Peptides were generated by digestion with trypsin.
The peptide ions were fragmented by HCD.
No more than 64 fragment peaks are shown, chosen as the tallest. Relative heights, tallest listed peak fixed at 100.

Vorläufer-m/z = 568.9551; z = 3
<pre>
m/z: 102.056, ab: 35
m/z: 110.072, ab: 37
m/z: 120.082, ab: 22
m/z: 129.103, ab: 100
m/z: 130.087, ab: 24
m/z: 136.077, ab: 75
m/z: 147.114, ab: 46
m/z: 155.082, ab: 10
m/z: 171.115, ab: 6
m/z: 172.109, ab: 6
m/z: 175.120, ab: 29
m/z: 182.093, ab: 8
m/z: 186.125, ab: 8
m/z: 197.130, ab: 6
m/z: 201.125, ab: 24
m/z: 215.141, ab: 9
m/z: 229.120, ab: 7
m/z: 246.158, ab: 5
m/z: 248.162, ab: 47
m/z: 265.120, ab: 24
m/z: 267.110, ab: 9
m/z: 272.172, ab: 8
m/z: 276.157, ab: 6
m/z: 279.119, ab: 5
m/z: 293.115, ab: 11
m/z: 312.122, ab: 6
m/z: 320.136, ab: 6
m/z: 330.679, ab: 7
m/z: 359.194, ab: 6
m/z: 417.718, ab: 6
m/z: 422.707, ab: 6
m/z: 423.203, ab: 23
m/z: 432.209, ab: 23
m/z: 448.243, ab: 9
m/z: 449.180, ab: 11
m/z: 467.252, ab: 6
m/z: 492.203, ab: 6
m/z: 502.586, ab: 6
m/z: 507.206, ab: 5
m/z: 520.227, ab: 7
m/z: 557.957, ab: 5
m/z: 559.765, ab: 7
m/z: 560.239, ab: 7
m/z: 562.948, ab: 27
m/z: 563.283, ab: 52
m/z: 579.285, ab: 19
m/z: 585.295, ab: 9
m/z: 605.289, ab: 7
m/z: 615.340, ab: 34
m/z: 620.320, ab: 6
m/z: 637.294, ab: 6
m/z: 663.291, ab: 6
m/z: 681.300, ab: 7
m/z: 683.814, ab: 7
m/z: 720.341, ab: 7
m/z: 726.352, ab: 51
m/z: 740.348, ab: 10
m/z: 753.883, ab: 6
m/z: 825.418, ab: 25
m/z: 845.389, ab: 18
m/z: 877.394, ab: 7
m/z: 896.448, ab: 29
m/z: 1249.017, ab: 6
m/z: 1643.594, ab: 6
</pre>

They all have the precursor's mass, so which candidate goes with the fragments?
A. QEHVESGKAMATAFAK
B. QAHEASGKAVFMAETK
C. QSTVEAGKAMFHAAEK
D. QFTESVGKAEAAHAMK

B

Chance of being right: 99%
Peak labels:
imm. E	102.056
imm. H	110.072
imm. F	120.082
y1-H2O	129.103
y1-NH3	130.087
y1	147.114
internal-AV	171.115
a2	172.109
b2-H2O	182.093
internal-GK	186.125
y2	248.162
internal-HE	267.110
internal-FM	279.119
b3-NH3	320.136
y3-H2O	359.194
b9-NH3^2+	432.209
y4	448.243
b4-NH3	449.180
y14^3+	502.586
p-H2O^3+	562.948
p-NH3^3+	563.283
y5	579.285
y12^2+	620.320
b7-H2O	663.291
b7	681.300
b14-H2O^2+	720.341
y6	726.352
y7	825.418
y8	896.448